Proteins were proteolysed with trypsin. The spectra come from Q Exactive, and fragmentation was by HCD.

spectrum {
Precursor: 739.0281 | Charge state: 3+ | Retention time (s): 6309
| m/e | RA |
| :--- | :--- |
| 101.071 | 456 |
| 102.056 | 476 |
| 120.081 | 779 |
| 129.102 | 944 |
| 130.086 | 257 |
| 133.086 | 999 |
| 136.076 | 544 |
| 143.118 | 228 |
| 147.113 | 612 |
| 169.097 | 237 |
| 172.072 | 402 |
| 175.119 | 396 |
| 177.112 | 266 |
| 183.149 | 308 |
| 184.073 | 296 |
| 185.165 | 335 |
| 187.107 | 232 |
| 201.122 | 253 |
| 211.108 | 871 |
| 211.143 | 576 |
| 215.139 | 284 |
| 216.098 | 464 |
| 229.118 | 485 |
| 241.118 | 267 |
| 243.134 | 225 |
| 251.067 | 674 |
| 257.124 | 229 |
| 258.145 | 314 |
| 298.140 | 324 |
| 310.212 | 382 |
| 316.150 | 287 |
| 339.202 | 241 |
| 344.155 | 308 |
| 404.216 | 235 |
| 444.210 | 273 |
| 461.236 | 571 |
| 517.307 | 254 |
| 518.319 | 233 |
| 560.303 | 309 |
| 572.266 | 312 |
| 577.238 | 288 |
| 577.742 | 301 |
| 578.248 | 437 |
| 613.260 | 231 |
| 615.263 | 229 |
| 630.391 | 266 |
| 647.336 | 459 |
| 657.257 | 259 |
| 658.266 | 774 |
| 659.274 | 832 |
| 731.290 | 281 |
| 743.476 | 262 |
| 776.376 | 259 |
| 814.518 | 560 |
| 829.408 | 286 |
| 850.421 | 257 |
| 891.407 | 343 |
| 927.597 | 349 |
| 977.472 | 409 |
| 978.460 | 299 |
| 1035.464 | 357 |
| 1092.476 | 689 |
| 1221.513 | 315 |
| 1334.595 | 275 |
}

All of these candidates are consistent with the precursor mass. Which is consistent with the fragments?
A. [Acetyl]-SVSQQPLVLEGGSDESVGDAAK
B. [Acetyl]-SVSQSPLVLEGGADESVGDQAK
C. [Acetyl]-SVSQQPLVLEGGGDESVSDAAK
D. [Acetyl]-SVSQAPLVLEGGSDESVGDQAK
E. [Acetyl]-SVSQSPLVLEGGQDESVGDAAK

Option: A; peptide: [Acetyl]-SVSQQPLVLEGGSDESVGDAAK. Matches (b and y ions) = 15 for A, 5 for B, 10 for C, 7 for D and 10 for E.

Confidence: near certain, 99%
Assignments: Imm-Q (101.071), a1 (102.056), y1-H2O (129.102), y1-NH3 (130.086), y1 (147.113), a2 (201.122), b2-H2O (211.108), b2 (229.118), b3-H2O (298.140), int PLV (310.212), b3 (316.150), int QPL (339.202), int SQQ (344.155), y4 (404.216), b4 (444.210), y5 (461.236), y6 (560.303), b5 (572.266), y7 (647.336), y8 (776.376), y9 (891.407), y11 (1035.464), y12 (1092.476), y13 (1221.513), y14 (1334.595)